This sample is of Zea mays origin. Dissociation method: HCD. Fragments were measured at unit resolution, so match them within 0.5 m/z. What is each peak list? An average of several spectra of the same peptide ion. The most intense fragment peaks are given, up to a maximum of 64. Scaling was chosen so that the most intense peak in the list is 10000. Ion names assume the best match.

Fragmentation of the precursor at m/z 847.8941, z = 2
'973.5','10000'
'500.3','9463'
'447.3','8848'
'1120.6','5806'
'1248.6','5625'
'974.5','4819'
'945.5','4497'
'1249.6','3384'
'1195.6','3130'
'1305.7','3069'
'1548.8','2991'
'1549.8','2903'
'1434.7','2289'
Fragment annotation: 447.3 y4; 1195.6 y9; 500.3 b4; 973.5 b7; 1120.6 b8; 1248.6 b9; 1305.7 b10; 1548.8 b12; 945.5 a7; 974.5 b7 M+1; 1249.6 b9 M+1; 1549.8 b12 M+1
First choice: DRLDFYYFQGQDK (very strong, 99%)
Chemical formula: C78H107N19O24; Residues the ladder does not order: D1-D4, F5-Y7, Q11-D12